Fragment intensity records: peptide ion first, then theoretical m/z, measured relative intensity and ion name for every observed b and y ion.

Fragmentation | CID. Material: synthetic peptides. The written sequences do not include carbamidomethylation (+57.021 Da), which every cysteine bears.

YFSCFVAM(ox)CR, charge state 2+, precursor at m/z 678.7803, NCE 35
1046.422,100 [y8]  553.222,90 [y4]  652.291,46 [y5]  799.359,45 [y6]  523.714,38 [y8++]  482.185,35 [y3]  804.339,30 [b6]  959.390,25 [y7]  311.139,20 [b2]  335.150,20 [y2]
875.376,15 [b7]  1022.411,14 [b8]  597.249,12 [y9++]  705.270,12 [b5]  398.171,9 [b3]  558.202,7 [b4]  1182.442,6 [b9]  480.198,3 [y7++]  400.183,2 [y6++]  1193.490,2 [y9]

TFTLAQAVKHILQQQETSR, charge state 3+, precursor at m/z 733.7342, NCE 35
976.040,100 [y17++]  868.974,76 [y15++]  989.501,43 [y8]  833.455,41 [y14++]  620.300,40 [y5]  925.516,38 [y16++]  662.351,37 [b6]  769.426,35 [y13++]  876.417,32 [y7]  605.851,29 [b11++]
748.358,21 [y6]  684.373,20 [y11++]  790.451,15 [b14++]  492.241,14 [y4]  549.309,14 [b10++]  854.481,14 [b15++]  350.171,10 [b3]  249.123,9 [b2]  726.422,8 [b13++]  363.199,7 [y3]
919.002,7 [b16++]  969.526,7 [b17++]  1102.585,7 [y9]  534.292,6 [b5]  832.456,6 [b8]  1239.644,6 [y10]  1013.042,4 [b18++]  960.551,3 [b9]  1323.778,3 [b12]  262.151,2 [y2]
463.255,2 [b4]  495.254,2 [y8++]  551.796,2 [y9++]  374.683,1 [y6++]  438.712,1 [y7++]  1049.574,1 [y18++]  1097.610,1 [b10]  1210.694,1 [b11]

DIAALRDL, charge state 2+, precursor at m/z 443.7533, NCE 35
658.388,100 [y6]  229.118,38 [b2]  516.314,33 [y4]  587.351,32 [y5]  371.193,22 [b4]  300.155,21 [b3]  403.230,14 [y3]  484.277,10 [b5]  640.378,10 [b6]  247.129,6 [y2]
329.698,5 [y6++]  755.405,5 [b7]  386.240,3 [y7++]  378.206,2 [b7++]  294.179,1 [y5++]

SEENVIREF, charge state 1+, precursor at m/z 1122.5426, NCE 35
906.468,100 [y7]  777.425,79 [y6]  957.464,45 [b8]  828.421,35 [b7]  559.236,15 [b5]  663.382,6 [y5]  564.314,5 [y4]  460.167,4 [b4]  672.320,4 [b6]  451.230,3 [y3]
1035.510,2 [y8]

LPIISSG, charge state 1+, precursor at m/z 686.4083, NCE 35
324.228,100 [b3]  437.312,99 [b4]  524.344,70 [b5]  611.376,61 [b6]  573.324,29 [y6]  211.144,16 [b2]  363.187,14 [y4]  476.271,8 [y5]  250.103,5 [y3]

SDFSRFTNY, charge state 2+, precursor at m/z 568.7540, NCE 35
478.217,100 [b8++]  467.725,80 [y7++]  955.427,76 [b8]  841.384,72 [b7]  182.081,41 [y1]  296.124,38 [y2]  740.336,36 [b6]  593.268,31 [b5]  787.373,30 [y6]  934.442,30 [y7]
544.240,25 [y4]  397.172,17 [y3]  700.341,15 [y5]  350.135,11 [b3]  437.167,11 [b4]  203.066,9 [b2]  421.196,8 [b7++]  297.138,6 [b5++]  394.190,3 [y6++]  525.238,3 [y8++]
370.672,2 [b6++]

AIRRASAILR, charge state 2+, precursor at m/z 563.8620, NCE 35
630.393,100 [y6]  476.806,89 [b9++]  786.494,89 [y7]  952.605,89 [b9]  341.230,56 [b3]  175.119,44 [y1]  393.751,44 [y7++]  497.331,44 [b4]  420.264,33 [b8++]  472.324,33 [y4]
363.722,22 [b7++]  471.801,22 [y8++]  528.343,22 [y9++]  401.287,11 [y3]  726.437,11 [b7]

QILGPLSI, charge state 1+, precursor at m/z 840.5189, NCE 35
599.376,100 [y6]  486.292,56 [y5]  709.424,45 [b7]  429.271,28 [y4]  622.392,22 [b6]  355.234,8 [b3]  712.460,6 [y7]  412.255,4 [b4]  509.308,3 [b5]